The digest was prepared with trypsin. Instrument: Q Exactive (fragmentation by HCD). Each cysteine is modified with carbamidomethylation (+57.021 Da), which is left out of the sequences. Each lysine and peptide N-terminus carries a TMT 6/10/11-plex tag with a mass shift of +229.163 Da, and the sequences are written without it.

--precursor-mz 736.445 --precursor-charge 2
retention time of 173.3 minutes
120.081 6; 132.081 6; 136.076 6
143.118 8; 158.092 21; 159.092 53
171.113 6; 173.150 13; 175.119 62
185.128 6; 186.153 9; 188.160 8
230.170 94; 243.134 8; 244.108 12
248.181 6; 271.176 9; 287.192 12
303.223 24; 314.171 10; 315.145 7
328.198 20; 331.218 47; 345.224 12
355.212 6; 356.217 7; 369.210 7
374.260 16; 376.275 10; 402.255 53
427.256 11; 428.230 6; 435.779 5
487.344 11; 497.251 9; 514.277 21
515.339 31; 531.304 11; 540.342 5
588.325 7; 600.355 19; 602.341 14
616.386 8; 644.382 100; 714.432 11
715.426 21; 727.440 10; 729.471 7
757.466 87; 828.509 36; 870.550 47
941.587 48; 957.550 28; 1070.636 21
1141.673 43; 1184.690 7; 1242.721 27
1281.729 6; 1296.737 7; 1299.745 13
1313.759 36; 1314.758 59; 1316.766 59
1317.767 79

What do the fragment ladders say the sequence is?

The neutral mass calculated from the precursor m/z 736.445 and charge 2+ is 1470.875 Da.

The y series is read from the C-terminus and starts from water plus a proton (19.018):
y1 175.119: +156.101 = R
y3 345.224: +170.105 = a gap (could be A + V, or G + L/I, in either order)
y4 531.304: +186.080 = W
y5 602.341: +71.037 = A
y6 715.426: +113.085 = L/I
y7 828.509: +113.083 = L/I
y8 957.550: +129.041 = E
y9 1070.636: +113.086 = L/I
y10 1141.673: +71.037 = A
Intact peptide (MH+) less the final y ion: 330.21 = T with the terminal +229.16

Starting from a proton (1.007), the b series reads from the N-terminus:
b1 331.218: +330.211 = T with the terminal +229.16
b2 402.255: +71.037 = A
b3 515.339: +113.084 = L/I
b4 644.382: +129.043 = E
b5 757.466: +113.084 = L/I
b6 870.550: +113.084 = L/I
b7 941.587: +71.037 = A
b9 1184.690: +243.103 = a gap (could be D + Q, or E + N, or G + W, in either order)
MH+ less water exceeds the last b ion by 269.18, corresponding to a gap (could be L/I + R, in either order)

From b 1184.690, y 345.224 and the neutral mass: 57.02 = G
From b 1184.690, y 175.119 and the neutral mass: 113.08 = L/I

Result: TAIEILAWGLR, 1470.876 Da (calculated). Telling L from I takes more than these masses.

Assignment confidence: very strong
Labelled peaks:
mz,ion
143.118,int. GL-CO
158.092,y(1)-NH3
159.092,W immonium
171.113,int. GL
175.119,y(1)
185.128,int. AI
230.170,tag ion
243.134,int. IE
244.108,int. WG
271.176,y(2)-NH3
303.223,a(1)
314.171,int. AIE
315.145,int. AWG
328.198,y(3)-NH3
331.218,b(1)
345.224,y(3)
356.217,int. IEI
374.260,a(2)
402.255,b(2)
427.256,int. AIEI
428.230,int. LAWG
487.344,a(3)
514.277,y(4)-NH3
515.339,b(3)
531.304,y(4)
602.341,y(5)
616.386,a(4)
644.382,b(4)
715.426,y(6)
727.440,precursor-H2O++
729.471,a(5)
757.466,b(5)
828.509,y(7)
870.550,b(6)
941.587,b(7)
957.550,y(8)
1070.636,y(9)
1141.673,y(10)
1184.690,b(9)